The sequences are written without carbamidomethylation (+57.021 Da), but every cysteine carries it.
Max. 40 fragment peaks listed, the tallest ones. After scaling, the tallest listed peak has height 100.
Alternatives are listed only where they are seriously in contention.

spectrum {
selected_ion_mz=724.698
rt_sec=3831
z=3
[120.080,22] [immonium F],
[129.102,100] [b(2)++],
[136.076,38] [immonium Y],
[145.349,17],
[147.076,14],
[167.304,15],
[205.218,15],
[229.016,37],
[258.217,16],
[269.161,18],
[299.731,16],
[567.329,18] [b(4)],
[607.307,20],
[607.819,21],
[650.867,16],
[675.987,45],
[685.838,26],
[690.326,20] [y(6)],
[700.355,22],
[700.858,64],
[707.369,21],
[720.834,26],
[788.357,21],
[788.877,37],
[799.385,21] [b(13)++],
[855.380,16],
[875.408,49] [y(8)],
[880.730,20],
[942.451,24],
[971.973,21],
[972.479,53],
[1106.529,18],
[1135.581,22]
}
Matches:
1) KKFYPLEIDYGQDEEAVK | 0.90
Modifications: none
Chemical formula: C100H150N22O32
Theoretical neutral mass: 2171.0787 Da
Cleavages seen: 5 of 17
Organism: Homo sapiens

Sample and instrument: The sample material stems from Homo sapiens. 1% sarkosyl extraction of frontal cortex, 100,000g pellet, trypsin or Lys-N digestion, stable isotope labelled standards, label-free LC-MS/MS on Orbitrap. Sample details: material: frontal cortex; clinical group: Alzheimer's disease. Cleavage enzyme: Lys-N. MS/MS on Orbitrap Eclipse, fragmentation by HCD.